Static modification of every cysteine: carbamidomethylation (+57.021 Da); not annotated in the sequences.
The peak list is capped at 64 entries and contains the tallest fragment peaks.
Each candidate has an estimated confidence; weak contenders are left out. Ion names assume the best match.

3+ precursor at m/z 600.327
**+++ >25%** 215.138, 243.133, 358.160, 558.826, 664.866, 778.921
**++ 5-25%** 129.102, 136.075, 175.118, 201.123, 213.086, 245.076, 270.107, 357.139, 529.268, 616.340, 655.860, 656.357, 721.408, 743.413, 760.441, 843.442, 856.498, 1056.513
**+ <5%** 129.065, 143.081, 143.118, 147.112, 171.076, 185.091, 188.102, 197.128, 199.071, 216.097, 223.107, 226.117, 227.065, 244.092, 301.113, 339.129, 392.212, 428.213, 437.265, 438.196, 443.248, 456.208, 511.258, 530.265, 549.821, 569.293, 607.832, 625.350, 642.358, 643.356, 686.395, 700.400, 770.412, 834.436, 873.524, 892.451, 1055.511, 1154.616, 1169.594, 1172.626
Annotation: y13²⁺ = 664.866, y11²⁺ = 558.826, b3 = 358.160, a2 = 215.138, b2 = 243.133, y15²⁺ = 778.921, y14²⁺ = 721.408, y1 = 175.118, int. SL = 201.123, y16²⁺ = 843.442, y13-NH3²⁺ = 656.357, y7-NH3 = 743.413, y12²⁺ = 616.340, int. ED = 245.076, y8-NH3 = 856.498, y13-H2O²⁺ = 655.860, y7 = 760.441, int. PDG = 270.107, int. PD = 213.086, int. PDGS = 357.139, int. PDGSV = 456.208, y16-H2O²⁺ = 834.436, y8 = 873.524, y11-H2O²⁺ = 549.821, int. ED-H2O = 227.065, y8²⁺ = 437.265, y12-NH3²⁺ = 607.832, int. PDGSVI = 569.293, int. PD-CO = 185.091, y15-NH3²⁺ = 770.412, y6-NH3 = 686.395
Best candidate: IEDIPDGSVIGTASLRR
ID confidence: very high
Modifications: none
Formula: C76H131N23O27
Intensity explained: 80%
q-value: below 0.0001
Precursor neutral mass: 1797.959 Da
Residues the ladder does not order: G7-V9, G11-R16
Likely co-fragmented peptide: NTNEGLIYSYIHTGSK/3 at m/z 599.63, with y1 = 147.112, b2 = 216.097, y4 = 392.212, y5 = 529.268, y6 = 642.358, y8 = 892.451, y9 = 1055.511

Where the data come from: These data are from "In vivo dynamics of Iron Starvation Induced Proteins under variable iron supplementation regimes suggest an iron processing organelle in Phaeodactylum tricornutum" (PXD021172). The specimen is from Phaeodactylum tricornutum. Sample details: material: cells. Proteolytic enzyme: trypsin. The mass spectrometer was Q Exactive Plus.